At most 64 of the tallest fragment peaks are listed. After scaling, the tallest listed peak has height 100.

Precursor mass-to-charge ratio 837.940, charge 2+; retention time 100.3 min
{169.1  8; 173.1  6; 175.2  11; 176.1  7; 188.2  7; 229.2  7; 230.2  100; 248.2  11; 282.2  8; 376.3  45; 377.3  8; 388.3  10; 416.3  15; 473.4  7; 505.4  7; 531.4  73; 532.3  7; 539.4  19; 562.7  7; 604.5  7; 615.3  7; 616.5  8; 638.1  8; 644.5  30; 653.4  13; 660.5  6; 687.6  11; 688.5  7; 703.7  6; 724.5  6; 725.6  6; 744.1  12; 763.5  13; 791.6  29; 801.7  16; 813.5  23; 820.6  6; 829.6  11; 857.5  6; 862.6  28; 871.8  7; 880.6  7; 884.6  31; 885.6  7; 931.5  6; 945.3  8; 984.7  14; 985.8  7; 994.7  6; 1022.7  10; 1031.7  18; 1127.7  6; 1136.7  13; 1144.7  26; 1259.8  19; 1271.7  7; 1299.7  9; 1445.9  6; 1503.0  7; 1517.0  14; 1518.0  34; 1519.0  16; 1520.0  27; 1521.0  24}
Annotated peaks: 376.3 = y1; 539.4 = y2; 653.4 = y3; 813.5 = y4; 884.6 = y5; 1031.7 = y6; 1144.7 = y7; 1259.8 = y8; 416.3 = b1; 531.4 = b2; 644.5 = b3; 791.6 = b4; 862.6 = b5; 1022.7 = b6; 1136.7 = b7; 1299.7 = b8; 1127.7 = y7-NH3; 388.3 = a1; 616.5 = a3; 763.5 = a4; 994.7 = a6; 1271.7 = a8; 377.3 = y1 M+1; 532.3 = b2 M+1; 885.6 = y5 M+1
Sequence: (tmt)-WDLFAC(cam)NYK(tmt) (very high, 99%)
PTMs: a TMT 6/10/11-plex tag on the N-terminus, carbamidomethylation on C6 and a TMT 6/10/11-plex tag on K9
Elemental formula: C73[13C]8H117N15[15N]2O19S
Theoretical neutral mass: 1673.8641 Da
Explained intensity: 50%
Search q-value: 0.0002
Protein: Cohesin subunit SA-2 (STAG2, Q8N3U4)
Taxon: Homo sapiens
Neutral mass: 1673.865 Da
Residues whose order the peaks leave open: none

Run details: The biological material was derived from Homo sapiens. Cleaved with trypsin. The spectra come from Orbitrap Fusion, and fragmentation was by HCD. Fragment masses are of low resolution, good to about 0.5 m/z.